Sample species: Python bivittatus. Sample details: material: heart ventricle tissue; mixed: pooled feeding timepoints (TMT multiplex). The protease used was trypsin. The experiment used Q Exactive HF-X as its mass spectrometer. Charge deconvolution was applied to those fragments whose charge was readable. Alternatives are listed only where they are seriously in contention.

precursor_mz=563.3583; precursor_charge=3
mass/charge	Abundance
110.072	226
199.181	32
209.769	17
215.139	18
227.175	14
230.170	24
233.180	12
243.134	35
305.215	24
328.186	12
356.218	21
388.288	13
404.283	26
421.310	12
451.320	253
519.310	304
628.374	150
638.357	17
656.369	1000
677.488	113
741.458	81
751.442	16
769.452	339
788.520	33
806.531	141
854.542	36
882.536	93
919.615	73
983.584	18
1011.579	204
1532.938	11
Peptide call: (+304.21)-VDHLIELLK(+304.21)
Estimated confidence: 99%
PTMs: a TMTpro tag on the N-terminus and a TMTpro tag on K9 | Monoisotopic mass: 1687.0529 Da | Error: +0.1 ppm | Share of listed intensity explained: 97% | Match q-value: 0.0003 | Taxon: Python bivittatus | Precursor neutral mass: 1687.053 Da | Order taken from the database: none
Fragment assignments:
656.369 b(3)
769.452 b(4)
519.310 b(2)
451.320 y(1)
110.072 immonium H
1011.579 b(6)
628.374 a(3)
806.531 y(4)
677.488 y(3)
882.536 b(5)
741.458 a(4)
919.615 y(5)
854.542 a(5)
243.134 internal-IE
788.520 y(4)-H2O
199.181 internal-LI-CO
404.283 b(1)
305.215 tag ion
356.218 internal-LIE
983.584 a(6)
215.139 internal-IE-CO
638.357 b(3)-H2O
751.442 b(4)-H2O
227.175 internal-LI